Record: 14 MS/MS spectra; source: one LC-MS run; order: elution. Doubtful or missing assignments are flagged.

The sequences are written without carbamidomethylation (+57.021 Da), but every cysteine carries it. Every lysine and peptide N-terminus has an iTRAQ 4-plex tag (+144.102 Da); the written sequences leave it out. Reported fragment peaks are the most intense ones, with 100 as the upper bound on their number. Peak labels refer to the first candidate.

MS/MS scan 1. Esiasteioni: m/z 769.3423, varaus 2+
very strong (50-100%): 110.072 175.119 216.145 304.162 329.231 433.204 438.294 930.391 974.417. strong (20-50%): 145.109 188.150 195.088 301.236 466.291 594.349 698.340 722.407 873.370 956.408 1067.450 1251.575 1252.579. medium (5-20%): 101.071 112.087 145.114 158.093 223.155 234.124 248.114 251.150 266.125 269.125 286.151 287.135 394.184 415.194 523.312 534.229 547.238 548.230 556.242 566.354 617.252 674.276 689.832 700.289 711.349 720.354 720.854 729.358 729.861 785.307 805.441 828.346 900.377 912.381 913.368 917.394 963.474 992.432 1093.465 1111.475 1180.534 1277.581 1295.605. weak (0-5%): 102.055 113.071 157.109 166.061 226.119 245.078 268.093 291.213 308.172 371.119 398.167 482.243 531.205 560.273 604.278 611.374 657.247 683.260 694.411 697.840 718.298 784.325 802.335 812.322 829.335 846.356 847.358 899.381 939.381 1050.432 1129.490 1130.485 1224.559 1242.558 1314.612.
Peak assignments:
175.119 → y1
304.162 → y2
433.204 → y3
548.230 → y4
216.145 → b1
329.231 → b2
466.291 → b3
523.312 → b4
594.349 → b5
722.407 → b6
157.109 → y1-H2O
158.093 → y1-NH3
286.151 → y2-H2O
287.135 → y2-NH3
415.194 → y3-H2O
531.205 → y4-NH3
617.252 → y5-H3PO4
718.298 → y6-H3PO4
846.356 → y7-H3PO4
917.394 → y8-H3PO4
974.417 → y9-H3PO4
1111.475 → y10-H3PO4
556.242 → y10-H3PO4++
1224.559 → y11-H3PO4
805.441 → b7-H2O
188.150 → a1
301.236 → a2
438.294 → a3
566.354 → a5
694.411 → a6
720.354 → parent-H3PO4++
195.088 → internal HG
223.155 → internal LH-CO
245.078 → internal DE
251.150 → internal LH
266.125 → internal HGA
308.172 → internal LHG
394.184 → internal HGAQ
101.071 → imm Q
102.055 → imm E
110.072 → imm H
112.087 → imm R-NH3
145.109 → whole tag
720.854 → parent-H3PO4++ 13C
Top hit: ALHGAQTS[+79.9663]DEER (90%) or ALHGAQT[+79.9663]SDEER (10%)

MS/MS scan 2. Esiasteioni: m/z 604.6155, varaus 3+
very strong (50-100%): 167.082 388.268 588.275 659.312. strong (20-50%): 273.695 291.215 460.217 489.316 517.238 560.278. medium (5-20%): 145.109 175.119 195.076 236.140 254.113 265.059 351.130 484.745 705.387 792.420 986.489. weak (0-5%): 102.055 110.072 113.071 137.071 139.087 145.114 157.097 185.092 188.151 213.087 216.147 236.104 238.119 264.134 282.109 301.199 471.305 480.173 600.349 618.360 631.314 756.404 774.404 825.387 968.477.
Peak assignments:
291.215 → y1
388.268 → y2
489.316 → y3
618.360 → y4
705.387 → y5
792.420 → y6
216.147 → b1
460.217 → b3
517.238 → b4
588.275 → b5
659.312 → b6
471.305 → y3-H2O
600.349 → y4-H2O
825.387 → b8-H3PO4
188.151 → a1
560.278 → a5
631.314 → a6
157.097 → internal PS-CO
167.082 → internal PS-H2O
185.092 → internal PS
265.059 → internal PS[+79.9663]
102.055 → imm E
145.109 → whole tag
Top hit: AEDGAAPS[+79.9663]PSSETPK (95%)

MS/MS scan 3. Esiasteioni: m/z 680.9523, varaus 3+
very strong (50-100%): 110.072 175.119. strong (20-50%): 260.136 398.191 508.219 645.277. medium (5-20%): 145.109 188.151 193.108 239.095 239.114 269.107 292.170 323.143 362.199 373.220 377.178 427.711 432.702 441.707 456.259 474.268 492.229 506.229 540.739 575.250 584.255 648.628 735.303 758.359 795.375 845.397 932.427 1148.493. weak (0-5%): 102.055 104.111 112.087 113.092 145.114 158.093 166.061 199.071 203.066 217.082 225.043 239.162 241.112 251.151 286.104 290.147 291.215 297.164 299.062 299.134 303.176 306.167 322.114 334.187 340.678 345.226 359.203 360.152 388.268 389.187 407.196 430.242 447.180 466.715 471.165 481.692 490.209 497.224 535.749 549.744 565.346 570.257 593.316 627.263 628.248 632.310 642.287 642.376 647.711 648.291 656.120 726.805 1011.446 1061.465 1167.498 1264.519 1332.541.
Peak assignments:
175.119 → y1
290.147 → y2
377.178 → y3
508.219 → y4
645.277 → y5
323.143 → y5++
758.359 → y6
845.397 → y7
932.427 → y8
466.715 → y8++
1061.465 → y9
1148.493 → y10
260.136 → b1
373.220 → b2
474.268 → b3
306.167 → b4++
447.180 → b6++
158.093 → y1-NH3
360.152 → y3-NH3
490.209 → y4-H2O
627.263 → y5-H2O
628.248 → y5-NH3
1332.541 → y12-H3PO4
735.303 → y13-H3PO4++
456.259 → b3-H2O
593.316 → b4-H2O
297.164 → b4-H2O++
340.678 → b5-H3PO4++
795.375 → b6-H3PO4
398.191 → b6-H3PO4++
441.707 → b7-H3PO4++
481.692 → b7-H2O++
1011.446 → b8-H3PO4
506.229 → b8-H3PO4++
549.744 → b9-H3PO4++
345.226 → a2
648.291 → parent-H3PO4+++
199.071 → internal SE-H2O
203.066 → internal DS
217.082 → internal SE
239.114 → internal TH
241.112 → internal HM-CO
251.151 → internal LH
269.107 → internal HM
471.165 → internal HMSD
102.055 → imm E
110.072 → imm H
112.087 → imm R-NH3
145.109 → whole tag
113.092 → imm R-NH3 13C
Top hit: DLTHS[+79.9663]DSESSLHMSDR (98%)

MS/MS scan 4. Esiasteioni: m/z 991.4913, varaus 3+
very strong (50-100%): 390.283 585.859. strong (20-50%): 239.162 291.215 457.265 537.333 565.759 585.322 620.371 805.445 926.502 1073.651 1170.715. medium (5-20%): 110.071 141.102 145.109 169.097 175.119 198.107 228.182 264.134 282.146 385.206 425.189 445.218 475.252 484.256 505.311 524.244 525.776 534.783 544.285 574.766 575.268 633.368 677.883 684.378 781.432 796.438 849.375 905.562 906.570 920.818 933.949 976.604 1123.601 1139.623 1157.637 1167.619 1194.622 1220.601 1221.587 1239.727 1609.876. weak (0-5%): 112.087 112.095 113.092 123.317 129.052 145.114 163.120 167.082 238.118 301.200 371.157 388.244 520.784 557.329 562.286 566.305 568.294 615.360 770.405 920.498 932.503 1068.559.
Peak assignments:
291.215 → y1
390.283 → y2
505.311 → y3
633.368 → y4
905.562 → y5
976.604 → y6
1073.651 → y7
537.333 → y7++
1170.715 → y8
585.859 → y8++
388.244 → b2
615.360 → y4-H2O
1239.727 → y9-H3PO4
620.371 → y9-H3PO4++
677.883 → y10-H3PO4++
1609.876 → y13-H3PO4
805.445 → y13-H3PO4++
457.265 → b3-H3PO4
585.322 → b4-H3PO4
849.375 → b6-H2O
385.206 → b6-H3PO4++
425.189 → b6-H2O++
484.256 → b8-H3PO4++
524.244 → b8-H2O++
1068.559 → b9-H3PO4
534.783 → b9-H3PO4++
574.766 → b9-H2O++
1167.619 → b10-H3PO4
141.102 → internal PA-CO
169.097 → internal PA
264.134 → internal PSP-H2O
282.146 → internal PSP
371.157 → internal PASD
684.378 → internal PAKQD
781.432 → internal PPAKQD
112.087 → imm R-NH3
145.109 → whole tag
575.268 → b9-H2O++ 13C
906.570 → y5 13C
Top hit: RSS[+79.9663]QPSPTTVPASDS[+79.9663]PPAKQDVK (70%) or RSSQPS[+79.9663]PTTVPASDS[+79.9663]PPAKQDVK (25%) or RS[+79.9663]SQPSPTTVPASDS[+79.9663]PPAKQDVK (5%)

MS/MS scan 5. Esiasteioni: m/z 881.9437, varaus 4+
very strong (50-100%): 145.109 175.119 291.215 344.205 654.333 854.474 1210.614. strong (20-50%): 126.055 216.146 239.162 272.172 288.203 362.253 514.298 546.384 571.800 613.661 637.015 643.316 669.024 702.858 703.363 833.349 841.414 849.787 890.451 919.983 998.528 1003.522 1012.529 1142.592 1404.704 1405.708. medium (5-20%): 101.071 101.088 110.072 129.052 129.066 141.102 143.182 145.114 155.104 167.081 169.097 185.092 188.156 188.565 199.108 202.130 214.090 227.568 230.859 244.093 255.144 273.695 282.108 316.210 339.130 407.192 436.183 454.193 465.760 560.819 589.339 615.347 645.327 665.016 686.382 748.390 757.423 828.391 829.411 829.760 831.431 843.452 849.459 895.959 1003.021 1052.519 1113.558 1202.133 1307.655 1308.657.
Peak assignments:
175.119 → y1
288.203 → y2
514.298 → y4
615.347 → y5
686.382 → y6
757.423 → y7
854.474 → y8
998.528 → y10
1113.558 → y11
1210.614 → y12
1307.655 → y13
654.333 → y13++
1404.704 → y14
702.858 → y14++
216.146 → b1
344.205 → b2
643.316 → b5
828.391 → b7
645.327 → y13-H2O++
829.411 → y17-H3PO4++
919.983 → b14-H3PO4++
316.210 → a2
141.102 → internal AP-CO
167.081 → internal PS-H2O
169.097 → internal AP
185.092 → internal PS
199.108 → internal TP
407.192 → internal PPPD
454.193 → internal PPDGS
101.071 → imm Q
145.109 → whole tag
703.363 → y14++ 13C
1308.657 → y13 13C
1405.708 → y14 13C
Top hit: AQPSDNAPEKGNKS[+79.9663]PSPPPDGSPAATPEIR (85%) or AQPSDNAPEKGNKSPS[+79.9663]PPPDGSPAATPEIR (10%)

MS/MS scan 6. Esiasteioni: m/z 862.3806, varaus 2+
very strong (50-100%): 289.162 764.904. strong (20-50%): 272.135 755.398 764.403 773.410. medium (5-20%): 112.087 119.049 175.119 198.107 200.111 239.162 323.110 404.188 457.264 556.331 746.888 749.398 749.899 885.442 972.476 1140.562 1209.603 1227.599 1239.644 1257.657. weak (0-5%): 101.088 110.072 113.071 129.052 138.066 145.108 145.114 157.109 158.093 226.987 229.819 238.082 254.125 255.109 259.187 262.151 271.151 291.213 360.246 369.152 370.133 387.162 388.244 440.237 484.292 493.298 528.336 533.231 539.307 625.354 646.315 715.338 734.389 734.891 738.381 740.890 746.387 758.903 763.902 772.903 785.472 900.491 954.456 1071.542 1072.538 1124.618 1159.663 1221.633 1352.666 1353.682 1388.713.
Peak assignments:
175.119 → y1
289.162 → y2
404.188 → y3
533.231 → y4
646.315 → y5
388.244 → b2
157.109 → y1-H2O
158.093 → y1-NH3
271.151 → y2-H2O
272.135 → y2-NH3
387.162 → y3-NH3
715.338 → y6-H3PO4
885.442 → y8-H3PO4
972.476 → y9-H3PO4
1071.542 → y10-H3PO4
457.264 → b3-H3PO4
556.331 → b4-H3PO4
360.246 → a2
112.087 → imm R-NH3
145.108 → whole tag
1072.538 → y10-H3PO4 13C
Top hit: RSS[+79.9663]VSGIS[+79.9663]LEDNR (90%) or RS[+79.9663]SVSGIS[+79.9663]LEDNR (5%)

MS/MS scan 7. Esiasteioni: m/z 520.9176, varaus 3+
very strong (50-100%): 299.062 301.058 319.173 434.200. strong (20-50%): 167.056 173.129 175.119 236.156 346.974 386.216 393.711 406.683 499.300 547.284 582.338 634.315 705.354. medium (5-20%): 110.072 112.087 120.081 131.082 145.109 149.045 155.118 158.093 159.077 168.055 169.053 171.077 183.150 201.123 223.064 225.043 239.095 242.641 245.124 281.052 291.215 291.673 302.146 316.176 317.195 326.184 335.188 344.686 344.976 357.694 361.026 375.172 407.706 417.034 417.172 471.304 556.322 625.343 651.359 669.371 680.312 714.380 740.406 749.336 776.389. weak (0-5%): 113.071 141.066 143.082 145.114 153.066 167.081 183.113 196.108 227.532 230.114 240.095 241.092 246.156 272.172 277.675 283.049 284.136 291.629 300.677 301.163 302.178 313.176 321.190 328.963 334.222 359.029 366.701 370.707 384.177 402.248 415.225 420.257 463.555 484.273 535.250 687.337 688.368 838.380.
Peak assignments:
175.119 → y1
319.173 → y3
434.200 → y4
547.284 → y5
634.315 → y6
705.354 → y7
776.389 → y8
246.156 → b1
317.195 → b2
158.093 → y1-NH3
245.124 → y2-NH3
301.163 → y3-H2O
302.146 → y3-NH3
417.172 → y4-NH3
687.337 → y7-H2O
386.216 → b3-H3PO4
499.300 → b4-H3PO4
680.312 → b5-H2O
838.380 → b7-H2O
230.114 → internal SAA
112.087 → imm R-NH3
145.109 → whole tag
Top hit: TAS[+79.9663]LTSAASIDGSR (98%)

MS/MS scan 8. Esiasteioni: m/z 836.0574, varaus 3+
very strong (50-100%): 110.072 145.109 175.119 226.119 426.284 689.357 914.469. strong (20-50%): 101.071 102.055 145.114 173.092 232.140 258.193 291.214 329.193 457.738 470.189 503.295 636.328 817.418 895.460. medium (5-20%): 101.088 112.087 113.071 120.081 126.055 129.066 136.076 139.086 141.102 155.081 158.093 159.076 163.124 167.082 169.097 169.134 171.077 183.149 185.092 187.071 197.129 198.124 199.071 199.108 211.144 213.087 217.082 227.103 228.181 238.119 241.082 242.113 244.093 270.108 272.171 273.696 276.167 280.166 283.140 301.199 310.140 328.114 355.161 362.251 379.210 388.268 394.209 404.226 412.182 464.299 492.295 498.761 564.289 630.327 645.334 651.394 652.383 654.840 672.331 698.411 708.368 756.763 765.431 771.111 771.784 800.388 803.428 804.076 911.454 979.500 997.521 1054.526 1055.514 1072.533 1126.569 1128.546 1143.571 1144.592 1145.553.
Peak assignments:
175.119 → y1
276.167 → y2
404.226 → y3
503.295 → y4
689.357 → y6
817.418 → y7
914.469 → y8
457.738 → y8++
1072.533 → y10
1143.571 → y11
258.193 → b1
426.284 → b3
651.394 → b5
895.460 → b7
158.093 → y1-NH3
672.331 → y6-NH3
800.388 → y7-NH3
1054.526 → y10-H2O
1055.514 → y10-NH3
283.140 → internal PQG
355.161 → internal PQE
394.209 → internal PAPQ
412.182 → internal PQGE
470.189 → internal PQED
101.071 → imm Q
102.055 → imm E
112.087 → imm R-NH3
145.109 → whole tag
Top hit: LPAPQEDTAS[+79.9663]EAGTPQGEVQTR (80%) or LPAPQEDT[+79.9663]ASEAGTPQGEVQTR (20%)

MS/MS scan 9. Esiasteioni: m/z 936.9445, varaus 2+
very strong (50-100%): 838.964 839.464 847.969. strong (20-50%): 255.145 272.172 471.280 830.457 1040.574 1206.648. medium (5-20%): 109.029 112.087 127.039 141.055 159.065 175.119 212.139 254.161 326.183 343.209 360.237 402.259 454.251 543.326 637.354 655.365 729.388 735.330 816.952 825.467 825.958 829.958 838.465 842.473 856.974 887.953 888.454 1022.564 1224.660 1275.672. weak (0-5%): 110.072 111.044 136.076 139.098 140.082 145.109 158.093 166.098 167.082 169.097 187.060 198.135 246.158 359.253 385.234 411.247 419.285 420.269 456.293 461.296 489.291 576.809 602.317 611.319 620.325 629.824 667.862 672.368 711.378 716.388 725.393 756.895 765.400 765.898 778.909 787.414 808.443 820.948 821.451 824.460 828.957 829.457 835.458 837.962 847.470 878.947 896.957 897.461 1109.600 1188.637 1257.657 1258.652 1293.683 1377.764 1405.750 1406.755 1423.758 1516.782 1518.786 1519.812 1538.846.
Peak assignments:
175.119 → y1
272.172 → y2
343.209 → y3
456.293 → y4
543.326 → y5
672.368 → y6
729.388 → y7
842.473 → y8
1040.574 → y10
246.158 → b1
402.259 → b2
158.093 → y1-NH3
254.161 → y2-H2O
255.145 → y2-NH3
326.183 → y3-NH3
711.378 → y7-H2O
824.460 → y8-H2O
1022.564 → y10-H2O
1109.600 → y11-H3PO4
1206.648 → y12-H3PO4
385.234 → b2-NH3
471.280 → b3-H3PO4
735.330 → b5-H3PO4
887.953 → parent-H3PO4++
112.087 → imm R-NH3
145.109 → whole tag
888.454 → parent-H3PO4++ 13C
Top hit: TRS[+79.9663]PS[+79.9663]PTLGESLAPR (90%)

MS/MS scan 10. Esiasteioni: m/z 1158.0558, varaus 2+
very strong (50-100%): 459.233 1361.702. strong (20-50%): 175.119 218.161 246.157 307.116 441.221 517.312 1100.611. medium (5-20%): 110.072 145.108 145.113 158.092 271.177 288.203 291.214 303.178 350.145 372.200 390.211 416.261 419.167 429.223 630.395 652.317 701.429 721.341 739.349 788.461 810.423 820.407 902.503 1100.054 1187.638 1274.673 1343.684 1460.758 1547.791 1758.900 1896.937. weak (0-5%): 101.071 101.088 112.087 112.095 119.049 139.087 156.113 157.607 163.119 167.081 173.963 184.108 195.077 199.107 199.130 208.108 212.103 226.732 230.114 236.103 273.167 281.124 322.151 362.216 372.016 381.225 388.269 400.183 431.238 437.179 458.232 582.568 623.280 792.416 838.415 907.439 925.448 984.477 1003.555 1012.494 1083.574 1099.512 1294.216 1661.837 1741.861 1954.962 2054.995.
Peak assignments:
175.119 → y1
288.203 → y2
416.261 → y3
517.312 → y4
630.395 → y5
701.429 → y6
788.461 → y7
902.503 → y8
1003.555 → y9
1100.611 → y10
1187.638 → y11
1274.673 → y12
1361.702 → y13
1460.758 → y14
1547.791 → y15
1661.837 → y16
1758.900 → y17
246.157 → b1
303.178 → b2
390.211 → b3
158.092 → y1-NH3
271.177 → y2-NH3
1083.574 → y10-NH3
1343.684 → y13-H2O
1741.861 → y17-NH3
372.200 → b3-H2O
459.233 → b4-H3PO4
218.161 → a1
362.216 → a3
184.108 → internal PN-CO
199.107 → internal PT
212.103 → internal PN
230.114 → internal TQ
400.183 → internal SPTN
101.071 → imm Q
112.087 → imm R-NH3
145.108 → whole tag
Top hit: TGSS[+79.9663]PNSVSSSPTNSAITQLR (98%)

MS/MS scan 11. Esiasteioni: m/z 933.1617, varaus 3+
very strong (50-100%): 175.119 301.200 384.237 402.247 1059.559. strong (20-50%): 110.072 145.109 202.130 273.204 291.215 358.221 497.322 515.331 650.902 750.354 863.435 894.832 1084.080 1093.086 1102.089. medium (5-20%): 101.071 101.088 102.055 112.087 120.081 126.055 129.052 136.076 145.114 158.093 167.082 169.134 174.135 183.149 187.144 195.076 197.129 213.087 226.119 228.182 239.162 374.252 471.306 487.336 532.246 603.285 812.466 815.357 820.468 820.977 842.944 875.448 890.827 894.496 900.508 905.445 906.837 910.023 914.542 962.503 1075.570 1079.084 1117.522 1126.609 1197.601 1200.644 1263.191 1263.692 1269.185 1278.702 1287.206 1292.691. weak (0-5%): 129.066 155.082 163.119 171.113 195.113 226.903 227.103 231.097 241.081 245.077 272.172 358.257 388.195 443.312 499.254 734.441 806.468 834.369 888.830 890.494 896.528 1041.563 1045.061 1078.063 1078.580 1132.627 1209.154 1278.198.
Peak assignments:
175.119 → y1
532.246 → y5
603.285 → y6
750.354 → y7
863.435 → y8
962.503 → y9
1059.559 → y10
202.130 → b1
301.200 → b2
402.247 → b3
515.331 → b4
650.902 → b9++
158.093 → y1-NH3
1093.086 → y19-H3PO4++
384.237 → b3-H2O
497.322 → b4-H2O
820.977 → b13-H3PO4++
1263.191 → b22-H3PO4++
174.135 → a1
273.204 → a2
374.252 → a3
487.336 → a4
900.508 → parent-H3PO4+++
129.066 → internal AG
169.134 → internal PV-CO
197.129 → internal PV
101.071 → imm Q
112.087 → imm R-NH3
120.081 → imm F
136.076 → imm Y
145.109 → whole tag
1263.692 → b22-H3PO4++ 13C
Top hit: GVTIPYRPKPSSS[+79.9663]PVIFAGGQDR (90%)

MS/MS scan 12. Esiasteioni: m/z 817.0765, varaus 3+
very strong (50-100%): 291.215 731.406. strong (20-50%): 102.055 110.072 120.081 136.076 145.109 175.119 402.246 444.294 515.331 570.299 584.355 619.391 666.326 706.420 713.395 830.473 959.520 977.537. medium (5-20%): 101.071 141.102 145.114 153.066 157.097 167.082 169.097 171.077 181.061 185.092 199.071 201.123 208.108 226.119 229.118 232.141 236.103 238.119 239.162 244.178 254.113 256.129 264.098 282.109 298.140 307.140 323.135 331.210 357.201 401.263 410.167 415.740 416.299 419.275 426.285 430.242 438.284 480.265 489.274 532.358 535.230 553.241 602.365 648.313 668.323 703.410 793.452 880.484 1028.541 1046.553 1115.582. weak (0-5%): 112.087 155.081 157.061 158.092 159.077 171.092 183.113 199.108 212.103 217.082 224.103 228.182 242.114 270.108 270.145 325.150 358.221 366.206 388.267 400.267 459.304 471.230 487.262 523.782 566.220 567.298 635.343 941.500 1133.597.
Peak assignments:
291.215 → y1
419.275 → y2
532.358 → y3
619.391 → y4
706.420 → y5
793.452 → y6
880.484 → y7
977.537 → y8
489.274 → y8++
244.178 → b1
331.210 → b2
444.294 → b3
515.331 → b4
602.365 → b5
731.406 → b6
830.473 → b7
959.520 → b8
1046.553 → b9
401.263 → y2-H2O
402.246 → y2-NH3
480.265 → y8-H2O++
523.782 → y9-H3PO4++
1133.597 → y10-H3PO4
567.298 → y10-H3PO4++
426.285 → b3-H2O
584.355 → b5-H2O
713.395 → b6-H2O
941.500 → b8-H2O
1028.541 → b9-H2O
416.299 → a3
703.410 → a6
157.097 → internal PS-CO
159.077 → internal AS
167.082 → internal PS-H2O
183.113 → internal SI-H2O
185.092 → internal PS
199.071 → internal SE-H2O
201.123 → internal SI
217.082 → internal SE
229.118 → internal EV
101.071 → imm Q
102.055 → imm E
145.109 → whole tag
Top hit: VSIASEVESTASS[+79.9663]PSSSSLQK (70%) or VSIASEVESTAS[+79.9663]SPSSSSLQK (15%)

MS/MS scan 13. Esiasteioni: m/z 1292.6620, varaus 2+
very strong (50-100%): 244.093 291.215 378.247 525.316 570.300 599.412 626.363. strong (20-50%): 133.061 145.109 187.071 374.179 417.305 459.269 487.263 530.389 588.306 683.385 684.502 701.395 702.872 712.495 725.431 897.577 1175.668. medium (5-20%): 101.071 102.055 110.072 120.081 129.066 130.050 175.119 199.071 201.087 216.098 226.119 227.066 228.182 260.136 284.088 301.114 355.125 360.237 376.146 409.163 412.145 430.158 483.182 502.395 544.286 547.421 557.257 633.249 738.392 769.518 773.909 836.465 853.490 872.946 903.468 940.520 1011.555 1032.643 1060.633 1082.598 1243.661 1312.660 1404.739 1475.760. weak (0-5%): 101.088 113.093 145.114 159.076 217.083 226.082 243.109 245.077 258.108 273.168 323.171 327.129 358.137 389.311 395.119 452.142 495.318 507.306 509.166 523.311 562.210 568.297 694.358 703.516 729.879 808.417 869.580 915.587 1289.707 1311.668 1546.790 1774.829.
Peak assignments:
291.215 → y1
378.247 → y2
525.316 → y3
626.363 → y4
725.431 → y5
853.490 → y6
940.520 → y7
1011.555 → y8
1082.598 → y9
1311.668 → y11
1774.829 → y15
417.305 → b1
530.389 → b2
360.237 → y2-H2O
507.306 → y3-H2O
836.465 → y6-NH3
599.412 → b3-H3PO4
712.495 → b4-H3PO4
769.518 → b5-H3PO4
897.577 → b6-H3PO4
1060.633 → b7-H3PO4
1175.668 → b8-H3PO4
1289.707 → b9-H3PO4
1404.739 → b10-H3PO4
702.872 → b10-H3PO4++
1475.760 → b11-H3PO4
738.392 → b11-H3PO4++
773.909 → b12-H3PO4++
389.311 → a1
502.395 → a2
1243.661 → parent-H3PO4++
159.076 → internal AS
187.071 → internal DA
216.098 → internal SQ
258.108 → internal DAA
301.114 → internal NDA
101.071 → imm Q
120.081 → imm F
145.109 → whole tag
Top hit: KLS[+79.9663]IGQYDNDAASQVTFSK (99%)

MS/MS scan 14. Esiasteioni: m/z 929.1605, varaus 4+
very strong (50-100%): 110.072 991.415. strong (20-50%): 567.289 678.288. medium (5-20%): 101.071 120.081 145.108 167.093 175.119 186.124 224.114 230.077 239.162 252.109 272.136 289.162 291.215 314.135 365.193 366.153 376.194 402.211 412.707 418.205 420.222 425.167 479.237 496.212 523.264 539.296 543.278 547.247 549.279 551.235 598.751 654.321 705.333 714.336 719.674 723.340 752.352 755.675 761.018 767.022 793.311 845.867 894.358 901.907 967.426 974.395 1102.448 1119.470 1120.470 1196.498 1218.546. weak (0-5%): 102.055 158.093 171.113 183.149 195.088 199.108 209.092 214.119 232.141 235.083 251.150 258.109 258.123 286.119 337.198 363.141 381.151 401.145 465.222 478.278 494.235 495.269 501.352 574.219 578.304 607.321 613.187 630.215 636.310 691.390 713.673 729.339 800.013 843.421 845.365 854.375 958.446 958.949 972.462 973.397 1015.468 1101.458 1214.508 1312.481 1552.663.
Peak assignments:
175.119 → y1
289.162 → y2
418.205 → y3
547.247 → y4
678.288 → y5
793.311 → y6
894.358 → y7
991.415 → y8
496.212 → y8++
1119.470 → y9
1218.546 → y10
232.141 → b1
420.222 → b3
567.289 → b4
654.321 → b5
1312.481 → b10
158.093 → y1-NH3
272.136 → y2-NH3
973.397 → y8-H2O
974.395 → y8-NH3
1101.458 → y9-H2O
1102.448 → y9-NH3
551.235 → y9-H2O++
402.211 → b3-H2O
549.279 → b4-H2O
636.310 → b5-H2O
723.340 → b6-H3PO4
1214.508 → b10-H3PO4
854.375 → b14-H3PO4++
539.296 → a4
167.093 → internal GH-CO
171.113 → internal IG
186.124 → internal NV-CO
195.088 → internal GH
199.108 → internal PT
214.119 → internal NV
224.114 → internal NH-CO
230.077 → internal DN
251.150 → internal HL
252.109 → internal NH
314.135 → internal PTD
363.141 → internal ENH-H2O
365.193 → internal NHL
366.153 → internal GGHN
381.151 → internal ENH
478.278 → internal NHLI
494.235 → internal IENH
574.219 → internal PTDME
101.071 → imm Q
102.055 → imm E
110.072 → imm H
120.081 → imm F
145.108 → whole tag
1120.470 → y9 13C
Top hit: SSTFSS[+79.9663]FDNDIENHLIGGHNVVQPTDMEENR (95%)

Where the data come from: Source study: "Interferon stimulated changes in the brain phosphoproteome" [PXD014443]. Source organism: Mus musculus. Urea/thiourea lysis, reduction/alkylation, trypsin digestion, 4-plex iTRAQ labelling, phosphopeptide enrichment into single, multi and non-phosphorylated pools, offline HILIC fractionation (10 fractions), DDA on Q Exactive Plus. Sample conditions: material: primary astrocytes; extract: singly phosphorylated peptides; fraction: 2. The sample was digested using trypsin.